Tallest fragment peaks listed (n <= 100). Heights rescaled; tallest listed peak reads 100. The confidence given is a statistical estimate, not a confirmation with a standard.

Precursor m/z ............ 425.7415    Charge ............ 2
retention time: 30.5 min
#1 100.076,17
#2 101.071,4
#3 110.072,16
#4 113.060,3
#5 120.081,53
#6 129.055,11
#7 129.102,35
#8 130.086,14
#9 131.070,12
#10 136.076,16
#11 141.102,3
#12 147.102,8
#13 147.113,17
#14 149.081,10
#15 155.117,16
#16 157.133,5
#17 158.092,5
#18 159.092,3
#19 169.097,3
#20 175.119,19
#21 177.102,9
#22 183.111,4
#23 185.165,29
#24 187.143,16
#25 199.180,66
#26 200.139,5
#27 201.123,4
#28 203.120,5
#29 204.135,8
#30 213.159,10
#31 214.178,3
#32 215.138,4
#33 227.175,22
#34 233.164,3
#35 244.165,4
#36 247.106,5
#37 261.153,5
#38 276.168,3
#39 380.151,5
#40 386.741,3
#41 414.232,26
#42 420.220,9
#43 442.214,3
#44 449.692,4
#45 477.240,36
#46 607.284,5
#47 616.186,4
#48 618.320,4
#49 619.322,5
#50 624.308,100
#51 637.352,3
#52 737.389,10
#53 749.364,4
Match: IIFGSGTR (prob. 99%)
Precursor error: -2.8 ppm
Matched intensity: 47%
Protein match: T cell receptor alpha joining 3 (TRAJ3, A0A075B6Y3)
Location: 8-15
Measured neutral mass: 849.468 Da
Order not fixed by the main ion series: S5-G6
Fragment annotation: [(120.081, "immonium F"), (158.092, "y1-NH3"), (175.119, "y1"), (199.180, "a2"), (227.175, "b2"), (276.168, "y2"), (420.220, "y4"), (477.240, "y5"), (607.284, "y6-NH3"), (624.308, "y6"), (737.389, "y7")]

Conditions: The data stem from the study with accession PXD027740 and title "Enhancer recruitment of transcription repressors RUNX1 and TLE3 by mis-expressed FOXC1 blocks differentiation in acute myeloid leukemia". The biological source of the sample is Homo sapiens. Sample conditions: strain: Fujioka; material: cultured cells, crosslinked nuclear lysate; clinical group: acute myeloid leukemia; treatment: IgG isotype control pull-down; extract: RIME immunoprecipitate. The sample was digested using trypsin. The instrument was Q Exactive, and the fragmentation method was HCD.